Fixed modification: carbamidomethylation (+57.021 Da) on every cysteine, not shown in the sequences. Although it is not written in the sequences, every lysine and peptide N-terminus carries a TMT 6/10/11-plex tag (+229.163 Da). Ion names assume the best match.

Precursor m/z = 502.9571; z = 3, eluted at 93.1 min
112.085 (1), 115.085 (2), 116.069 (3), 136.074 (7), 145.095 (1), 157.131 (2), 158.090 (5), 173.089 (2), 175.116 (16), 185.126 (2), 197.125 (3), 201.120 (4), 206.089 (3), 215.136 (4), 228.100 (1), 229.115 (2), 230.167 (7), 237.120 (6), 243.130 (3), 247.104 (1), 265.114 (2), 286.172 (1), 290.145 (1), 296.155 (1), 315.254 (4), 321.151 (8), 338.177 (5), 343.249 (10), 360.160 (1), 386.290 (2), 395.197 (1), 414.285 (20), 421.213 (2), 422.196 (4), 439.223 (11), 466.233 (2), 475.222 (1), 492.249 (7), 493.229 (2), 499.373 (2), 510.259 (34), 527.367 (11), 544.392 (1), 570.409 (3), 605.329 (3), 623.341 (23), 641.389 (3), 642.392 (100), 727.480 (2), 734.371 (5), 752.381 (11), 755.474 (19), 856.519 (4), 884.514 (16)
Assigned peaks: 175.116 -> y_1, 338.177 -> y_2, 439.223 -> y_3, 510.259 -> y_4, 623.341 -> y_5, 752.381 -> y_6, 343.249 -> b_1, 414.285 -> b_2, 527.367 -> b_3, 642.392 -> b_4, 755.474 -> b_5, 884.514 -> b_6, 158.090 -> y_1-NH3, 321.151 -> y_2-NH3, 421.213 -> y_3-H2O, 422.196 -> y_3-NH3, 492.249 -> y_4-H2O, 493.229 -> y_4-NH3, 605.329 -> y_5-H2O, 734.371 -> y_6-H2O, 315.254 -> a_1, 386.290 -> a_2, 499.373 -> a_3, 727.480 -> a_5, 856.519 -> a_6, 145.095 -> int(AT-CO), 157.131 -> int(AL-CO), 173.089 -> int(AT), 185.126 -> int(AL), 201.120 -> int(LD-CO), 215.136 -> int(LE-CO), 229.115 -> int(LD), 237.120 -> int(TY-CO), 243.130 -> int(LE), 247.104 -> int(TY-H2O), 265.114 -> int(TY), 286.172 -> int(IAT), 112.085 -> imm(R-NH3), 136.074 -> imm(Y), 230.167 -> tag ion
Call: LALDLEIATYR (75%) or LALDIEIATYR (25%)
These differ only by I and L, which have the same mass.

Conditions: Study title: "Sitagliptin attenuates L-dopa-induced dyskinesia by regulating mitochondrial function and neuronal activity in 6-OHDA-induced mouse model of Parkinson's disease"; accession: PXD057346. Organism of origin: Mus musculus. Proteolytic enzyme: trypsin. How were the spectra acquired? On Orbitrap Exploris 240, using HCD.